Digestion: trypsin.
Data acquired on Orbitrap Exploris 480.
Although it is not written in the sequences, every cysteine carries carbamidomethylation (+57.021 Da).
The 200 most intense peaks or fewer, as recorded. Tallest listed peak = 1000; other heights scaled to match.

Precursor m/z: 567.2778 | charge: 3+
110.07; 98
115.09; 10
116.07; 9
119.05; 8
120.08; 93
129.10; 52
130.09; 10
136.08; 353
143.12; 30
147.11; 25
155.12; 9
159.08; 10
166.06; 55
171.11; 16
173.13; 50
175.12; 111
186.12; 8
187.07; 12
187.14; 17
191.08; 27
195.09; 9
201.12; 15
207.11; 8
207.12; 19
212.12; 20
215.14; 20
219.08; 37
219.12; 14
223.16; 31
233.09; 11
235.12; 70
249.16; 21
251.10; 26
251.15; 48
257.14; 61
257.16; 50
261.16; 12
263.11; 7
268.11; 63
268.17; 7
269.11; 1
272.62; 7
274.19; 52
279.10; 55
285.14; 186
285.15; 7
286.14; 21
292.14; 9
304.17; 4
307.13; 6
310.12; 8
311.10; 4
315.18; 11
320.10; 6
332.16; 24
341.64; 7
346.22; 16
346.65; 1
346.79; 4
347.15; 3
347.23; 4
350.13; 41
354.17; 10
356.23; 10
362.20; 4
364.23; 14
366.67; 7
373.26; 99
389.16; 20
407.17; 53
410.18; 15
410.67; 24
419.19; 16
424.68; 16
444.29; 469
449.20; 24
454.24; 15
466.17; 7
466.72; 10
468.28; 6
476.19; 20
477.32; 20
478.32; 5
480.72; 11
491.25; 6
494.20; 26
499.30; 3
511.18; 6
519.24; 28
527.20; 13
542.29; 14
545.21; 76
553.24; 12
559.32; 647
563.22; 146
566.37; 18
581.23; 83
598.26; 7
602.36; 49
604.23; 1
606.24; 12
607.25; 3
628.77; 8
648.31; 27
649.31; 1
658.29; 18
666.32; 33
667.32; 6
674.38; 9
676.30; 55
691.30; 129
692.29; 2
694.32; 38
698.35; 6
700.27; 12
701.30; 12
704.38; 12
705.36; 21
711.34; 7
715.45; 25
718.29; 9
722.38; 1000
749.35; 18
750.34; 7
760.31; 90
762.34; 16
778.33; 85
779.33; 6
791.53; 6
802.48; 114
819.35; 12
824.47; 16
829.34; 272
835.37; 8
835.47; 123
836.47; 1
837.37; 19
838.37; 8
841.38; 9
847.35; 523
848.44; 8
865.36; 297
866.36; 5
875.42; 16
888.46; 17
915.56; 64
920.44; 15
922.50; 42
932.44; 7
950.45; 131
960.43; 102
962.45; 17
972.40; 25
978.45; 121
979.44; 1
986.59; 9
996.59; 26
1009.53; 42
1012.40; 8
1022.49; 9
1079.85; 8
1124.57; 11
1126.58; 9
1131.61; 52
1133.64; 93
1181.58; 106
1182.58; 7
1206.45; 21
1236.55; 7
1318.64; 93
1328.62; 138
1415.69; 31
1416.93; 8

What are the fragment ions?
imm H at 110.07 | imm F at 120.08 | imm Y at 136.08 | int AV-CO at 143.12 | int DA-CO at 159.08 | int AV at 171.11 | int SI-CO at 173.13 | y1 at 175.12 | int DA at 187.07 | int HG at 195.09 | int SI at 201.12 | int HP-CO at 207.12 | int HP at 235.12 | int YD-CO at 251.10 | a2 at 257.14 | y2-NH3 at 257.16 | y2 at 274.19 | int YD at 279.10 | b2 at 285.14 | int DAV at 286.14 | int PHG at 292.14 | int HGD at 310.12 | int YDA at 350.13 | y3-NH3 at 356.23 | y3 at 373.26 | int PHGD at 407.17 | y4 at 444.29 | int YDAV at 449.20 | b9-H2O^2 at 480.72 | a4 at 491.25 | int PHGDS at 494.20 | b4 at 519.24 | y5-NH3 at 542.29 | y5 at 559.32 | int PHGDSS at 581.23 | b11^2 at 628.77 | b6 at 691.30 | b6+i at 692.29 | y6-H2O at 704.38 | y6-NH3 at 705.36 | y6 at 722.38 | b7-H2O at 760.31 | b7 at 778.33 | b7+i at 779.33 | y7 at 835.47 | y7+i at 836.47 | a8 at 837.37 | a8+i at 838.37 | b8-H2O at 847.35 | b8 at 865.36 | b8+i at 866.36 | y8 at 922.50 | a9 at 950.45 | b9-H2O at 960.43 | b9 at 978.45 | b9+i at 979.44 | y9 at 1009.53 | y11 at 1181.58 | y11+i at 1182.58 | y12 at 1318.64 | y13 at 1415.69

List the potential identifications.
FHPHGDSSIYDAVVR, probability 99%

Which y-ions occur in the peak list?
y1, y2, y3, y4, y5, y6, y7, y8, y9, y11, y12 and y13.

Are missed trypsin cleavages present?
No missed sites.

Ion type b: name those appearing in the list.
b2, b4, b6, b7, b8, b9 and b11.

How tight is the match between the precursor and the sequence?
From the calculated m/z, 567.2777, an error of +0.1 ppm follows.